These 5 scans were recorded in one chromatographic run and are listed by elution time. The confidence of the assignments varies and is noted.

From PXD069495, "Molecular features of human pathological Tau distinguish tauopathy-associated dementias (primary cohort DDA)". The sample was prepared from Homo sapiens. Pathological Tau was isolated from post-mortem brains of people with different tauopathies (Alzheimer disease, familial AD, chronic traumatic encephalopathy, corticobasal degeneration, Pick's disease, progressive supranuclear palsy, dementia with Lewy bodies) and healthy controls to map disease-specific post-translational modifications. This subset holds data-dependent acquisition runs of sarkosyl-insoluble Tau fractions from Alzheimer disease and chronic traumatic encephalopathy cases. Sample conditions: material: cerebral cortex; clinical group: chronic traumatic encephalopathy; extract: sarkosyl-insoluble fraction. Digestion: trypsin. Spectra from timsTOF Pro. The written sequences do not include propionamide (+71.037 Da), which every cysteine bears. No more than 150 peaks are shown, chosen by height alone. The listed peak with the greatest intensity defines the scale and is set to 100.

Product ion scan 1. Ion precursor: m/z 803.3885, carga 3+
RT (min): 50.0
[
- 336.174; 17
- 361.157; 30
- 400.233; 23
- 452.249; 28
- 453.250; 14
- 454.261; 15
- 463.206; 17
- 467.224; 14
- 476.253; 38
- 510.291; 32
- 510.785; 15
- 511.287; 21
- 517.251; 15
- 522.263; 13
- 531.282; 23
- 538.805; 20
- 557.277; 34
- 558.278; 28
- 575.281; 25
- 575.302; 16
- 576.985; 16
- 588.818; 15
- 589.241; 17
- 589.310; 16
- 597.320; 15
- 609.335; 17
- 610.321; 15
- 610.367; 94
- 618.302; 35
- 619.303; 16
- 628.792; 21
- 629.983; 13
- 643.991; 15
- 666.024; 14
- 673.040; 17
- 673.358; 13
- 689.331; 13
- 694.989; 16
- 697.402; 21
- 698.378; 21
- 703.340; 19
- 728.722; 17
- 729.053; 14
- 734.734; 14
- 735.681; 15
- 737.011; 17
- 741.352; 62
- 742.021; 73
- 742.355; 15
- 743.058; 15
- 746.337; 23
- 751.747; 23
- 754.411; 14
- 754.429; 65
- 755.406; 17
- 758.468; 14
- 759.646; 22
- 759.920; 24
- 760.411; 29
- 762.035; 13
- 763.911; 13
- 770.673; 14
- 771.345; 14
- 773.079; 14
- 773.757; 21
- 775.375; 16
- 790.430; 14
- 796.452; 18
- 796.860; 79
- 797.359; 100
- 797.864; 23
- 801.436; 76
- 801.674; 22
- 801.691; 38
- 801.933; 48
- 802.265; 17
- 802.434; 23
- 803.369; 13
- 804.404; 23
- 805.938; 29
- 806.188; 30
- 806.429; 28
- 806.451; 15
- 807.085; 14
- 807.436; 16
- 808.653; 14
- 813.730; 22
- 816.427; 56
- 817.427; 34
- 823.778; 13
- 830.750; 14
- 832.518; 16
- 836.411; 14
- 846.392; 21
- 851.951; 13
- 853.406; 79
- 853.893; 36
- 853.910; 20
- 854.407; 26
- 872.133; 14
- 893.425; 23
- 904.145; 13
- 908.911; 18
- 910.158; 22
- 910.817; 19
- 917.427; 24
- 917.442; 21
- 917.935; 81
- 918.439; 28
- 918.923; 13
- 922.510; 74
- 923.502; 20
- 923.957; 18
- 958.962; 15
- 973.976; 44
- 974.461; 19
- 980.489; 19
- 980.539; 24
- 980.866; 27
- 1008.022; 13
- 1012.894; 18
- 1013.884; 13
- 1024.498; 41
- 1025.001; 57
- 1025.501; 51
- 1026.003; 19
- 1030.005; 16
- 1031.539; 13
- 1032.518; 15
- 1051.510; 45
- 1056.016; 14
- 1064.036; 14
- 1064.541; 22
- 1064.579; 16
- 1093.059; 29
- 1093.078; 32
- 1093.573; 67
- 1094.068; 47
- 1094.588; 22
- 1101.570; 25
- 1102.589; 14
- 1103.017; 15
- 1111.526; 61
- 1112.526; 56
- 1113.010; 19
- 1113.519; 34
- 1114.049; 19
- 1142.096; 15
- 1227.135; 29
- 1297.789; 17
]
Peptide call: SVCTLQITDTTGSHQFPAM(+15.99)QR
Estimated probability: 99%
Elemental formula: C100H162N30O35S2; Monoisotopic mass: 2407.1260 Da; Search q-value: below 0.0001; Protein: GTP-binding protein Di-Ras1 (DIRAS1, O95057); Species: Homo sapiens
Labelled peaks: {"618.302": "y5", "893.425": "y7", "746.337": "y13++", "796.860": "y14++", "853.406": "y15++", "917.427": "y16++", "973.976": "y17++", "1024.498": "y18++", "1111.526": "y19++", "741.352": "y19+++", "361.157": "b3", "575.281": "b5", "703.340": "b6", "816.427": "b7", "1032.518": "b9", "908.911": "y16-NH3++", "1103.017": "y19-NH3++", "557.277": "b5-H2O", "619.303": "y5 isotope", "797.359": "y14++ isotope", "797.864": "y14++ 2nd isotope", "817.427": "b7 isotope", "853.910": "y15++ isotope", "854.407": "y15++ 2nd isotope", "1025.001": "y18++ isotope", "1025.501": "y18++ 2nd isotope", "1026.003": "y18++ 3rd isotope"}

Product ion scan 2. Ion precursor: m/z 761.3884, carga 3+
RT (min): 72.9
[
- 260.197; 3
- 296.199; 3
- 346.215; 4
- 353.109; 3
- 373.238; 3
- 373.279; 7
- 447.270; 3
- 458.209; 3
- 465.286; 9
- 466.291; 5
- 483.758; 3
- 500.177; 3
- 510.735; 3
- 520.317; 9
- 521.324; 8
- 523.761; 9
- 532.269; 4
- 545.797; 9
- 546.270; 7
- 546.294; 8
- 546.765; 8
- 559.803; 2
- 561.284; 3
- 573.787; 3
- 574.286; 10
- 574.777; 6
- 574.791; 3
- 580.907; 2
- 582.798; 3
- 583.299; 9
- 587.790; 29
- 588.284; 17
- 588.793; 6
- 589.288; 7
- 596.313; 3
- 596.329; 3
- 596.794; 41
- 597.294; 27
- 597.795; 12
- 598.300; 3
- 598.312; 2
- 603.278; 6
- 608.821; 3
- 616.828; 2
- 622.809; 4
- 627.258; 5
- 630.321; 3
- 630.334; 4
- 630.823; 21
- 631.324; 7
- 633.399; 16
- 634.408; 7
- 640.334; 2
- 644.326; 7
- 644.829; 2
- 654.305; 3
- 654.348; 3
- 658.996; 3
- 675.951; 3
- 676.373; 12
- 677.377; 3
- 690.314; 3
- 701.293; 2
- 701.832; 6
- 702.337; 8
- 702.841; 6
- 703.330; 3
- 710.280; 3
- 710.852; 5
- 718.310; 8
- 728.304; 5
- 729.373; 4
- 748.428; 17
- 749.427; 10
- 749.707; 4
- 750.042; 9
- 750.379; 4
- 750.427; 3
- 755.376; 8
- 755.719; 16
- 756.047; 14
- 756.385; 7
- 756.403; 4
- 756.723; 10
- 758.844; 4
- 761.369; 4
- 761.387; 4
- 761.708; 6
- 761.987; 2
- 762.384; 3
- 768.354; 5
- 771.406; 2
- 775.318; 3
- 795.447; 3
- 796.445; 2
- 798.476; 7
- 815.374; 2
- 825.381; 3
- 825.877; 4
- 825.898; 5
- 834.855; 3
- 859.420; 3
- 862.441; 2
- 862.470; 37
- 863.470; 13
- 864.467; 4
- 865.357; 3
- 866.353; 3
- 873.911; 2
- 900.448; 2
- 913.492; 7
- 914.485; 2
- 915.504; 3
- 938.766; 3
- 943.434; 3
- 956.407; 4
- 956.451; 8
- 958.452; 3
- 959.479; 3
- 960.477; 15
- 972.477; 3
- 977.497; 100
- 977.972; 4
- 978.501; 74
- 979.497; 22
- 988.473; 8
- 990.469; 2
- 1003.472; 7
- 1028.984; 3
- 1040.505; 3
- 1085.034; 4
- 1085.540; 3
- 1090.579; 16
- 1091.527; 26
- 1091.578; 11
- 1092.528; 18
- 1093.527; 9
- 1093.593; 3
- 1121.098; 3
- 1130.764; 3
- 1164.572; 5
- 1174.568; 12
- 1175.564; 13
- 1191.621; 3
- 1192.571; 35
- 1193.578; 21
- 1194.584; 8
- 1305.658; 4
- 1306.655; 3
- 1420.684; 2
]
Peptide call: VADFGLSRLMTGDTYTAHAGAK
Estimated probability: 60%
Labelled peaks: {"346.215": "y4", "1091.527": "y11", "546.270": "y11++", "1192.571": "y12", "596.794": "y12++", "1090.579": "b10", "545.797": "b10++", "1191.621": "b11", "596.313": "b11++", "900.448": "b17++", "1174.568": "y12-H2O", "1175.564": "y12-NH3", "587.790": "y12-H2O++", "588.284": "y12-NH3++", "960.477": "b18-NH3++", "755.376": "precursor-H2O+++", "755.719": "precursor-NH3+++", "761.387": "precursor+++", "546.294": "b10++ isotope", "597.294": "y12++ isotope", "597.795": "y12++ 2nd isotope", "598.300": "y12++ 3rd isotope", "756.047": "precursor-NH3+++ isotope", "756.385": "precursor-NH3+++ 2nd isotope", "756.723": "precursor-NH3+++ 3rd isotope", "1091.578": "b10 isotope", "1092.528": "y11 isotope", "1093.527": "y11 2nd isotope", "1193.578": "y12 isotope", "1194.584": "y12 2nd isotope"}

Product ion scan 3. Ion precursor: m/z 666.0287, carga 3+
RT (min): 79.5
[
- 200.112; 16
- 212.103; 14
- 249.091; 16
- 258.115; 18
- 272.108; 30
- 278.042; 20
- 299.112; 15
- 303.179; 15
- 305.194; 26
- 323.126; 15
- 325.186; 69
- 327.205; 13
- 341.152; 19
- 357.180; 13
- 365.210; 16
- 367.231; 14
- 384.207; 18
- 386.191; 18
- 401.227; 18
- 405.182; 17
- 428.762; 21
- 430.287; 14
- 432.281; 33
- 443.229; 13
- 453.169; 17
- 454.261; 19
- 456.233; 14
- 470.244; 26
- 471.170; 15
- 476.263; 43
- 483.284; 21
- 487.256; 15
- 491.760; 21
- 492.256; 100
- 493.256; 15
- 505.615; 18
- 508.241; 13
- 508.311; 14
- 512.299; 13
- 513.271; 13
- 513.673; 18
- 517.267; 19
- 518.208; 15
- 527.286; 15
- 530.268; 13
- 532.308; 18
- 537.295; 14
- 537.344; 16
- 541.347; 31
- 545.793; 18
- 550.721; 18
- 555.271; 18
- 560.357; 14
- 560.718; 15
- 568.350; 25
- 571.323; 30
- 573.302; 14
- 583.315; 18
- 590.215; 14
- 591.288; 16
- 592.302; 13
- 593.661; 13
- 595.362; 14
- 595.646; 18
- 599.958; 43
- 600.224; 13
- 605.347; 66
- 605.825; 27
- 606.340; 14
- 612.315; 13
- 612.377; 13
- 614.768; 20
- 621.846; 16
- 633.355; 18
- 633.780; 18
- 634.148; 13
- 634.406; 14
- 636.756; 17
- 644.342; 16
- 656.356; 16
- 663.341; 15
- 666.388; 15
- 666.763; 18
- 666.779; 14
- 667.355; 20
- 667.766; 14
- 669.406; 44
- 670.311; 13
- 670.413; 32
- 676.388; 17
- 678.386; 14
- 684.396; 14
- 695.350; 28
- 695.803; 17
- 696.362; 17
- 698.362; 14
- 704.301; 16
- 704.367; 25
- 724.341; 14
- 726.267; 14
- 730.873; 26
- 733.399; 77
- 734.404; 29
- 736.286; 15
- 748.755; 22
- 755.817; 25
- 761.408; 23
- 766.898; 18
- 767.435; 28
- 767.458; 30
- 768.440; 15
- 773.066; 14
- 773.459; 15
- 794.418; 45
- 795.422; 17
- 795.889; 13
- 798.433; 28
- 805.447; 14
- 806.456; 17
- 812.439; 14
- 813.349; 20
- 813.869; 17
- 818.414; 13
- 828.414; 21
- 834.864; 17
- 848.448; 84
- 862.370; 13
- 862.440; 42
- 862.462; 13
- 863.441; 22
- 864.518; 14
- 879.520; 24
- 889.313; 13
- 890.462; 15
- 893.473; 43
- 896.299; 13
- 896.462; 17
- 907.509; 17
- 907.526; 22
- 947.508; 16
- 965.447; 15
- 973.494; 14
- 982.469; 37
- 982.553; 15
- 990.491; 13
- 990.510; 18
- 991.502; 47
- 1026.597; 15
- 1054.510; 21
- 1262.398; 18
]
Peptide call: VLPNLPCVVQEGAIVM(+15.99)AR
Estimated probability: 90%
Elemental formula: C87H150N24O25S2; Monoisotopic mass: 1995.0645 Da; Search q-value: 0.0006; Protein: Pyrroline-5-carboxylate reductase 3 (PYCR3, Q53H96); Species: Homo sapiens
Labelled peaks: {"492.256": "y4", "605.347": "y5", "303.179": "y5++", "676.388": "y6", "733.399": "y7", "862.440": "y8", "990.510": "y9", "537.344": "b5", "634.406": "b6", "907.509": "b8", "541.347": "y5-CH4SO", "669.406": "y7-CH4SO", "973.494": "y9-NH3", "879.520": "a8", "493.256": "y4 isotope", "670.413": "y7-CH4SO isotope", "734.404": "y7 isotope", "863.441": "y8 isotope"}

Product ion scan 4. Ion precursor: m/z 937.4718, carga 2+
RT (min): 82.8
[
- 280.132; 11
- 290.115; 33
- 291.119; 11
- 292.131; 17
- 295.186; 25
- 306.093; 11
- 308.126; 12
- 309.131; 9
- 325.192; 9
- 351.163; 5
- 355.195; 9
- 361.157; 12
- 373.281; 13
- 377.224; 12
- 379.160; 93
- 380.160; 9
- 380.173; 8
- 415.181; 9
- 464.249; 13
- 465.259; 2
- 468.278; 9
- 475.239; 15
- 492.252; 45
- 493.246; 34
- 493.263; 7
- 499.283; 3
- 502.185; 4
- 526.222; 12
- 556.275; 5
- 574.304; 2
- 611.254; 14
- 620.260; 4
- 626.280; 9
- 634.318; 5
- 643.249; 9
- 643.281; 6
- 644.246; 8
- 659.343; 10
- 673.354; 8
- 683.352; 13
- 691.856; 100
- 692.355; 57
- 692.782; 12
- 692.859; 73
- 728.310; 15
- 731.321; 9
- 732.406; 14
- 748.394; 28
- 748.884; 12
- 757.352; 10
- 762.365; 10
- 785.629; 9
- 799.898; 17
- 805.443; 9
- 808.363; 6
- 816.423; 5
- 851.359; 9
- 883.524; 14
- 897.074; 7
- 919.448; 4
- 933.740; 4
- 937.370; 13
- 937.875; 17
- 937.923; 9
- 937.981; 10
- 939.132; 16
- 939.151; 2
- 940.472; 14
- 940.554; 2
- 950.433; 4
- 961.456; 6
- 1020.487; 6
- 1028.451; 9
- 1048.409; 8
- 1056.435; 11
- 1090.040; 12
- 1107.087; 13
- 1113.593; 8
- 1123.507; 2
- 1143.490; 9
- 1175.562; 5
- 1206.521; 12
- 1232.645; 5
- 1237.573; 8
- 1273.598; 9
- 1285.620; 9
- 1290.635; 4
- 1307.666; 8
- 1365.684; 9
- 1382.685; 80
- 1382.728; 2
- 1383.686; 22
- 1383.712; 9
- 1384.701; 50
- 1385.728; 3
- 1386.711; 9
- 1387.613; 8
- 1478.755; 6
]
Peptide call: GSYAIPGDCGPPLSDLLK
Estimated probability: 90%
Elemental formula: C83H132N20O27S; Monoisotopic mass: 1872.9292 Da; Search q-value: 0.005; Protein: Serine/threonine-protein kinase STK11 (STK11, Q15831); Species: Homo sapiens
Labelled peaks: {"373.281": "y3", "1113.593": "y10", "1285.620": "y12", "1382.685": "y13", "691.856": "y13++", "748.394": "y14++", "308.126": "b3", "379.160": "b4", "492.252": "b5", "634.318": "y12-H2O++", "1365.684": "y13-NH3", "683.352": "y13-NH3++", "1478.755": "y14-NH3", "290.115": "b3-H2O", "361.157": "b4-H2O", "280.132": "a3", "351.163": "a4", "464.249": "a5", "291.119": "b3-H2O isotope", "380.160": "b4 isotope", "692.355": "y13++ isotope", "692.859": "y13++ 2nd isotope", "1383.686": "y13 isotope"}

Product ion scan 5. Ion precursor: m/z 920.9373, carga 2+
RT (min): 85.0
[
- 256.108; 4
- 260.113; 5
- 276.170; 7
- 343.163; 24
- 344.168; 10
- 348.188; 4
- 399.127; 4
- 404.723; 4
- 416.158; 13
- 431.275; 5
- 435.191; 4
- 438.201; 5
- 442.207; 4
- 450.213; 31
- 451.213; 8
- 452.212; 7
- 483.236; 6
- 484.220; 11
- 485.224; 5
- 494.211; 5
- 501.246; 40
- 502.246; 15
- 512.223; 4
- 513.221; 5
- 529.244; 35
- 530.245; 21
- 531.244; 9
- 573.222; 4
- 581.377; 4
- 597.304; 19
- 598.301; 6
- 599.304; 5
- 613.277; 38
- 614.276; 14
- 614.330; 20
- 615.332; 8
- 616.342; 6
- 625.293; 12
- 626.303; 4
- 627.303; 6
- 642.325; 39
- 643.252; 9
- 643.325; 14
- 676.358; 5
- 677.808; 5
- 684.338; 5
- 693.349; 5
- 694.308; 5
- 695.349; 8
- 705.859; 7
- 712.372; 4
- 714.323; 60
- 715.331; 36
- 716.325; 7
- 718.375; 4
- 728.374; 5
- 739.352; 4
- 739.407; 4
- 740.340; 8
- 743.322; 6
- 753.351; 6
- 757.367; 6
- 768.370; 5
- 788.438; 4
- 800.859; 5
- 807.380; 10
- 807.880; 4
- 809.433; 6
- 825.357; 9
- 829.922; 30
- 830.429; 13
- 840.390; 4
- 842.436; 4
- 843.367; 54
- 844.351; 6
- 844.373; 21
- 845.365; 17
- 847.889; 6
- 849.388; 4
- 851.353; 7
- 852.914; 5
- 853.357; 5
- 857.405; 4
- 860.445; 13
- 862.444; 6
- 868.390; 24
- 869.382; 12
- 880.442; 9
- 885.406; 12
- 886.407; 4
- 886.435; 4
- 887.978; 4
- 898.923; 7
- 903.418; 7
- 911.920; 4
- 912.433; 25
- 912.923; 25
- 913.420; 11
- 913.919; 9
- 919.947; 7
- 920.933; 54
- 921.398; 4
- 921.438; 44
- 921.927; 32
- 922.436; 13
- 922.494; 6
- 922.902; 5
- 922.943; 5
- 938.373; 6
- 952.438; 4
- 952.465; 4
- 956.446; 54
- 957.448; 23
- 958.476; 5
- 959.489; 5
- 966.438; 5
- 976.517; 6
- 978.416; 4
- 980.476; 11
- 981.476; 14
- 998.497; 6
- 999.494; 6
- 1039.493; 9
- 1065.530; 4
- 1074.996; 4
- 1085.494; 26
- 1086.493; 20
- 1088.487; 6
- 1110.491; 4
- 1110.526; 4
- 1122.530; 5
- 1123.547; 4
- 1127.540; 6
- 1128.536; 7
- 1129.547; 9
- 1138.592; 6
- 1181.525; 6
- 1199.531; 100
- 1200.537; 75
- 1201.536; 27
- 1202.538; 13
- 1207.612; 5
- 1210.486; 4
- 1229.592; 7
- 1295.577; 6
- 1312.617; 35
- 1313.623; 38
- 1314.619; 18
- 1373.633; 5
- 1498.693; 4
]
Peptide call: LDNWLNELETYCTR
Estimated probability: 99%
Elemental formula: C80H121N21O27S; Monoisotopic mass: 1839.8461 Da; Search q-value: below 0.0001; Protein: Ras-related protein Rab-18 (RAB18, Q9NP72); Species: Homo sapiens
Labelled peaks: {"276.170": "y2", "450.213": "y3", "613.277": "y4", "714.323": "y5", "843.367": "y6", "956.446": "y7", "1085.494": "y8", "1199.531": "y9", "1312.617": "y10", "1498.693": "y11", "343.163": "b3", "529.244": "b4", "642.325": "b5", "885.406": "b7", "998.497": "b8", "1127.540": "b9", "825.357": "y6-H2O", "1181.525": "y9-H2O", "1295.577": "y10-NH3", "625.293": "b5-NH3", "739.352": "b6-NH3", "868.390": "b7-NH3", "980.476": "b8-H2O", "981.476": "b8-NH3", "1110.526": "b9-NH3", "1373.633": "b11-H2O", "501.246": "a4", "614.330": "a5", "911.920": "precursor-H2O++", "920.933": "precursor++", "416.158": "int(DNW)", "344.168": "b3 isotope", "451.213": "y3 isotope", "502.246": "a4 isotope", "530.245": "b4 isotope", "531.244": "b4 2nd isotope", "614.276": "y4 isotope", "615.332": "a5 isotope", "643.325": "b5 isotope", "715.331": "y5 isotope", "844.373": "y6 isotope", "886.407": "b7 isotope", "921.438": "precursor++ isotope", "957.448": "y7 isotope", "999.494": "b8 isotope", "1086.493": "y8 isotope", "1128.536": "b9 isotope", "1129.547": "b9 2nd isotope", "1200.537": "y9 isotope", "1201.536": "y9 2nd isotope", "1202.538": "y9 3rd isotope", "1313.623": "y10 isotope", "1314.619": "y10 2nd isotope"}